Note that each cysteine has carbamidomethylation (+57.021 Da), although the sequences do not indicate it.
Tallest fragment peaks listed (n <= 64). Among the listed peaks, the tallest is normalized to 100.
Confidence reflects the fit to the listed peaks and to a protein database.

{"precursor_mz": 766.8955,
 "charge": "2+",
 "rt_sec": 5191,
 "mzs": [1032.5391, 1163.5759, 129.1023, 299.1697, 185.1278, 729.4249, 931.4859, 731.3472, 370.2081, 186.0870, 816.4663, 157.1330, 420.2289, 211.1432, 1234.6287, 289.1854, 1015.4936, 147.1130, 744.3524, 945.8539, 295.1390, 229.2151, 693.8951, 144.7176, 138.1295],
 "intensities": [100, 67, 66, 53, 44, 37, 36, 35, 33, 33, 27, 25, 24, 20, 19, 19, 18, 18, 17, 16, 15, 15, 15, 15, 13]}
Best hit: LANAMTDSPVLMAAK - 99%
Modified residues: none
Molecular formula: C65H113N17O21S2
Theoretical neutral mass: 1531.7738 Da
Precursor mass error: +1.7 ppm
Backbone bonds with an ion: 10 of 14
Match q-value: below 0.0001
From protein: Dipicolinate synthase subunit B (spoVFB, A0ABN3ZA29)
Protein positions: 101-115
Protein's organism: Bacillus atrophaeus
Neutral mass: 1531.776 Da
Peak labels: y1-H2O at 129.10 | y1 at 147.11 | a2 at 157.13 | b2 at 185.13 | internal AN at 186.09 | y3 at 289.19 | b3 at 299.17 | b4 at 370.21 | y4 at 420.23 | y7 at 729.42 | y8 at 816.47 | y9 at 931.49 | y10-NH3 at 1015.49 | y10 at 1032.54 | y11 at 1163.58 | y12 at 1234.63

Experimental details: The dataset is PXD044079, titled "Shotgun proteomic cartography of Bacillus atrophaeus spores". Species: Bacillus atrophaeus ATCC 9372. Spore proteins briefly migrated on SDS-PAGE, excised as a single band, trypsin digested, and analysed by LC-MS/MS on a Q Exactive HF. Sample details: strain: ATCC 9372; material: spores; extract: SDS-PAGE single band, trypsin digest. For digestion, trypsin was used. Instrument of acquisition: Q Exactive HF.